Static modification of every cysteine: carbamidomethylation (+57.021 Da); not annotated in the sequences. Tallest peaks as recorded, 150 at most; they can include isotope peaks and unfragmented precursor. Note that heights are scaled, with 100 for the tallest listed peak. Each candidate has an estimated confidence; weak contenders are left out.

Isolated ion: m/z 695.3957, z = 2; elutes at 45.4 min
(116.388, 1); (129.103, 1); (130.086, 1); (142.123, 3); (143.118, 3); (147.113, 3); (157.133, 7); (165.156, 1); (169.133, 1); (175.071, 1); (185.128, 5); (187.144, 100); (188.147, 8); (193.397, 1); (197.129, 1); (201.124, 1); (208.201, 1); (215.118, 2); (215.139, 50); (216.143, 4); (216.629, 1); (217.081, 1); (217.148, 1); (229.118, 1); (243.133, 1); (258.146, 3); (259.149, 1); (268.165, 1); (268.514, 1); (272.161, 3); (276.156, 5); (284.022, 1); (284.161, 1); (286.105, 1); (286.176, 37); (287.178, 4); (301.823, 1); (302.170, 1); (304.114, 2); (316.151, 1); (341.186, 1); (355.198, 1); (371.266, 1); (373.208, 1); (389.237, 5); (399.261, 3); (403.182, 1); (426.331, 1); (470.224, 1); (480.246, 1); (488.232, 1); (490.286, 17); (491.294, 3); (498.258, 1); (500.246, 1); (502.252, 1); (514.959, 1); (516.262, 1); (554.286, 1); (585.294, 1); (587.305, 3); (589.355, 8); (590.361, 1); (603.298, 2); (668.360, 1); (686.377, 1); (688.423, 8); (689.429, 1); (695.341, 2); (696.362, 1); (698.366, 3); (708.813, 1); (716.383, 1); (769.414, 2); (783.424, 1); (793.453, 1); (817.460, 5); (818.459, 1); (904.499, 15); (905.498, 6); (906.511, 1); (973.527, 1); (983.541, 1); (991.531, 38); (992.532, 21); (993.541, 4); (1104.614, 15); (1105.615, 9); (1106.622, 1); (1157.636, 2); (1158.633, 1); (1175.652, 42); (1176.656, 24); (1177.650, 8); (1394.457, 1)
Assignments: [(147.113, "y_1 +K"), (276.156, "y_2 +E"), (389.237, "y_3 +L"), (490.286, "y_4 +T"), (589.355, "y_5 +V"), (688.423, "y_6 +V"), (817.460, "y_7 +E"), (904.499, "y_8 +S"), (991.531, "y_9 +S"), (1104.614, "y_10 +L"), (1175.652, "y_11 +A"), (215.139, "b_2 +TI"), (286.176, "b_3 +A"), (399.261, "b_4 +L"), (129.103, "y_1-H2O"), (130.086, "y_1-NH3"), (258.146, "y_2-H2O"), (973.527, "y_9-H2O"), (1157.636, "y_11-H2O"), (197.129, "b_2-H2O"), (268.165, "b_3-H2O"), (783.424, "b_8-H2O"), (983.541, "b_10-H2O"), (187.144, "a_2"), (371.266, "a_4"), (157.133, "int(IA-CO)"), (175.071, "int(SS)"), (185.128, "int(IA)"), (201.124, "int(LS)"), (217.081, "int(SE)"), (229.118, "int(EV)"), (243.133, "int(LE)"), (272.161, "int(ALS)"), (286.105, "int(SSE-H2O)"), (304.114, "int(SSE)"), (316.151, "int(SEV)"), (403.182, "int(SSEV)"), (188.147, "a_2 iso1"), (216.143, "b_2 iso1"), (217.148, "b_2 iso2"), (259.149, "y_2-H2O iso1"), (287.178, "b_3 iso1"), (491.294, "y_4 iso1"), (590.361, "y_5 iso1"), (689.429, "y_6 iso1"), (818.459, "y_7 iso1"), (905.498, "y_8 iso1"), (992.532, "y_9 iso1"), (993.541, "y_9 iso2"), (1105.615, "y_10 iso1"), (1106.622, "y_10 iso2"), (1158.633, "y_11-H2O iso1"), (1176.656, "y_11 iso1"), (1177.650, "y_11 iso2")]
Putative IDs:
  TIALSSEVVTLEK (firm, 99%)
Mods: none
Intensity explained: 91%
Bond coverage: 11 of 12
Source protein: Popeye domain-containing protein 3 (POPDC3, Q9HBV1)
Residues: 128-140
Taxon: Homo sapiens

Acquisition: Species: Homo sapiens. Digestion enzyme: trypsin. Fragmented using HCD.